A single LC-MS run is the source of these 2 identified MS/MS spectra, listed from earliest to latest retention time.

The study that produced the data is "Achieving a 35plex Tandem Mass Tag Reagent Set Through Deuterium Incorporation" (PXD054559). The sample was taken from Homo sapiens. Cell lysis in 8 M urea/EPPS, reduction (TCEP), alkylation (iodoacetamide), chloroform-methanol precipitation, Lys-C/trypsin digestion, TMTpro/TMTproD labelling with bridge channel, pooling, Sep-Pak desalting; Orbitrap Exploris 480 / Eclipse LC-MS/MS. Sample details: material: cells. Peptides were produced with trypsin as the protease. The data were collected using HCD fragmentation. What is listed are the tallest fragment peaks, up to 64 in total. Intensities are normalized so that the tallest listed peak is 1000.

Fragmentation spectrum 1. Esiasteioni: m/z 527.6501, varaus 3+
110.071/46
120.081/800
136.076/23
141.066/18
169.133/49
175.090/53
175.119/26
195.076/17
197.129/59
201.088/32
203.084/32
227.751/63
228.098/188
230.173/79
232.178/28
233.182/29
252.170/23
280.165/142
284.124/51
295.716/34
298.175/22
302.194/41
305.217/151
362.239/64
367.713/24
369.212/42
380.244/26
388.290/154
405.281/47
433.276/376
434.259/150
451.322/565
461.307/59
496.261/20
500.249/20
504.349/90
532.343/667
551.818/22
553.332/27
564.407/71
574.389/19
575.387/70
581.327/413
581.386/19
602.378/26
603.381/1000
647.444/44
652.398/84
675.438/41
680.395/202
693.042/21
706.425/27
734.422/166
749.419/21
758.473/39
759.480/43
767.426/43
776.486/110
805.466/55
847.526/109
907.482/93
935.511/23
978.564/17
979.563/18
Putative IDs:
- (+304.21)-GAVAMAET(-18.01)LK(+304.21) [very likely]
Modified residues: a TMTpro tag on the N-terminus, dehydration on T8 and a TMTpro tag on K10
Precursor error: +2.0 ppm
Source protein: Ran GTPase-activating protein 1 (RANGAP1, P46060)
Protein's organism: Homo sapiens
Peak labels:
110.071/46 unassigned
120.081/800 unassigned
136.076/23 unassigned
141.066/18 unassigned
169.133/49 internal-T(-18.01)L-CO
175.090/53 internal-AM-CO
175.119/26 unassigned
195.076/17 unassigned
197.129/59 internal-T(-18.01)L
201.088/32 internal-AE
203.084/32 internal-AM
227.751/63 unassigned
228.098/188 unassigned
230.173/79 unassigned
232.178/28 unassigned
233.182/29 unassigned
252.170/23 unassigned
280.165/142 unassigned
284.124/51 internal-AET(-18.01)
295.716/34 unassigned
298.175/22 unassigned
302.194/41 unassigned
305.217/151 intact tag
362.239/64 b1
367.713/24 unassigned
369.212/42 unassigned
380.244/26 unassigned
388.290/154 unassigned
405.281/47 a2
433.276/376 b2
434.259/150 unassigned
451.322/565 y1
461.307/59 unassigned
496.261/20 unassigned
500.249/20 unassigned
504.349/90 a3
532.343/667 b3
551.818/22 unassigned
553.332/27 unassigned
564.407/71 y2
574.389/19 unassigned
575.387/70 a4
581.327/413 unassigned
581.386/19 unassigned
602.378/26 unassigned
603.381/1000 b4
647.444/44 y3
652.398/84 unassigned
675.438/41 unassigned
680.395/202 unassigned
693.042/21 unassigned
706.425/27 a5
734.422/166 b5
749.419/21 unassigned
758.473/39 y4-H2O
759.480/43 unassigned
767.426/43 unassigned
776.486/110 y4
805.466/55 b6
847.526/109 y5
907.482/93 unassigned
935.511/23 unassigned
978.564/17 y6
979.563/18 y6 iso1

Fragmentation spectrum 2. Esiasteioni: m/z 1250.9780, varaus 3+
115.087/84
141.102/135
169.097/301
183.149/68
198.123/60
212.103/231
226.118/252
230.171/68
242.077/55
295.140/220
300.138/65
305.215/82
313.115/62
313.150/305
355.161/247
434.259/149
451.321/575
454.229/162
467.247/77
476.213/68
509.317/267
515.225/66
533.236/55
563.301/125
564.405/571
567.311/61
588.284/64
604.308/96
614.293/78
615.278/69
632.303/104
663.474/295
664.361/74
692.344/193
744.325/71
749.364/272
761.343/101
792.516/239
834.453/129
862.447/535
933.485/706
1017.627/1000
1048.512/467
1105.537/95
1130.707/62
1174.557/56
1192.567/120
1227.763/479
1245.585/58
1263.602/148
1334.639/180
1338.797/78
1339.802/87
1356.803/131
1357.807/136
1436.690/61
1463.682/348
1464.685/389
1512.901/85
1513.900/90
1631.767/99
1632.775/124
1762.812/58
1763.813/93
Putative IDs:
- (+304.21)-EEEGLAN(+0.98)GSAAEPAMPNTYGVEPLPQEVLK(+304.21) picked at isotope +1 [very likely]
Modified residues: a TMTpro tag on the N-terminus, deamidation on N7 and a TMTpro tag on K30
Source protein: DNA replication licensing factor MCM2 (MCM2, P49736)
Protein's organism: Homo sapiens
Peak labels:
115.087/84 unassigned
141.102/135 internal-PA-CO
169.097/301 internal-PA
183.149/68 unassigned
198.123/60 internal-PQ-CO
212.103/231 internal-PN
226.118/252 internal-PQ
230.171/68 unassigned
242.077/55 unassigned
295.140/220 internal-PNT-H2O
300.138/65 internal-PAM
305.215/82 intact tag
313.115/62 unassigned
313.150/305 internal-PNT
355.161/247 internal-PQE
434.259/149 b1
451.321/575 y1
454.229/162 internal-PQEV
467.247/77 unassigned
476.213/68 internal-PNTY
509.317/267 y6 2+
515.225/66 unassigned
533.236/55 internal-PNTYG
563.301/125 b2
564.405/571 y2
567.311/61 internal-PQEVL
588.284/64 unassigned
604.308/96 unassigned
614.293/78 unassigned
615.278/69 unassigned
632.303/104 internal-PNTYGV
663.474/295 y3
664.361/74 unassigned
692.344/193 b3
744.325/71 unassigned
749.364/272 b4
761.343/101 unassigned
792.516/239 y4
834.453/129 a5
862.447/535 b5
933.485/706 b6
1017.627/1000 y6
1048.512/467 b7
1105.537/95 b8
1130.707/62 y7
1174.557/56 b9-H2O
1192.567/120 b9
1227.763/479 y8
1245.585/58 b10-H2O
1263.602/148 b10
1334.639/180 b11
1338.797/78 y9-H2O
1339.802/87 y9-H2O iso1
1356.803/131 y9
1357.807/136 y9 iso1
1436.690/61 unassigned
1463.682/348 b12
1464.685/389 b12 iso1
1512.901/85 y11
1513.900/90 y11 iso1
1631.767/99 b14
1632.775/124 b14 iso1
1762.812/58 b15
1763.813/93 b15 iso1